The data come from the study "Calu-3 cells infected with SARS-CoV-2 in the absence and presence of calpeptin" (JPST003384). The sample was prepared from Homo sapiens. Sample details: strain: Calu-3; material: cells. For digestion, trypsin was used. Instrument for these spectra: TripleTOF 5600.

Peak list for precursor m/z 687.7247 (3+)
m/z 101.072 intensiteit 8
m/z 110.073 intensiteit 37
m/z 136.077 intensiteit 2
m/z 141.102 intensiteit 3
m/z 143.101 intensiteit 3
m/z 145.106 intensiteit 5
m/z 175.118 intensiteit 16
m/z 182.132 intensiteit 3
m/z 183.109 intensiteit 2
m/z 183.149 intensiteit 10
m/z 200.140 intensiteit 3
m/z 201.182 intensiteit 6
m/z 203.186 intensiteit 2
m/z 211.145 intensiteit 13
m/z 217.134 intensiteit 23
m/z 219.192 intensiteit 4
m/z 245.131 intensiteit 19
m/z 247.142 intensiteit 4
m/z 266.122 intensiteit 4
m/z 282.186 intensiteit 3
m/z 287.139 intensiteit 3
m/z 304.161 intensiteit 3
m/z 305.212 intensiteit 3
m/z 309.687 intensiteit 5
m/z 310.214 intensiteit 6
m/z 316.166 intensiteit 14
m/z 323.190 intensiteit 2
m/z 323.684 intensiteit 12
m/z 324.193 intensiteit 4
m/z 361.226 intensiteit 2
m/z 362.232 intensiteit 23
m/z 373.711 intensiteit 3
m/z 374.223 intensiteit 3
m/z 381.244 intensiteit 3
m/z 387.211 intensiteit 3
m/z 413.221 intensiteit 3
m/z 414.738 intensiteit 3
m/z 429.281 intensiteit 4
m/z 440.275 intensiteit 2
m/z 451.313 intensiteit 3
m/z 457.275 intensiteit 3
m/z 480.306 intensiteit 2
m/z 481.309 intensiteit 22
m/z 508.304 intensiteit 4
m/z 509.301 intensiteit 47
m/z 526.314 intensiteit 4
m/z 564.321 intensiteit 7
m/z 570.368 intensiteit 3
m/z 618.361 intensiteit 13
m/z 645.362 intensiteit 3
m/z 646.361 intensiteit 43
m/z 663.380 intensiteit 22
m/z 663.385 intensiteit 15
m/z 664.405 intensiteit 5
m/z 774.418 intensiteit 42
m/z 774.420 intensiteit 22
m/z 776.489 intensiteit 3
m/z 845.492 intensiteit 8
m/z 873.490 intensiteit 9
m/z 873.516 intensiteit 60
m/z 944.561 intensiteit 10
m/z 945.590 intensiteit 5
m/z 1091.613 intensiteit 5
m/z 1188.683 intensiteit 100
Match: [iTRAQ8plex]-GFHQVPFAPIVFIER (0.99)
Modifications: an iTRAQ 8-plex tag on the N-terminus
Molecular formula: C93[13C]7H149N24[15N]O22
Calculated mass: 2060.1514 Da
Precursor mass error: +0.4 ppm
Bond coverage: 12 of 14
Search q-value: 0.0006
Source protein: Glutamine--tRNA ligase (QARS1, P47897)
Organism: Homo sapiens
Observed mass: 2060.152 Da
Peak annotations:
101.07  immonium Q
110.07  immonium H
175.12  y1
183.15  int PI-CO
211.15  int PI
247.14  int VF
266.12  int HQ
287.14  y2-NH3
304.16  y2
305.21  tag ion
310.21  int PIV
316.17  int PFA
323.19  y5-H2O²⁺
323.68  b3²⁺
362.23  b1
413.22  int PFAP
481.31  a2
509.30  b2
564.32  y4
570.37  int PIVFI
618.36  a3
645.36  y5-H2O
646.36  b3
663.38  y5
774.42  b4
845.49  a5
873.49  b5
873.52  y7
944.56  y8
1091.61  y9
1188.68  y10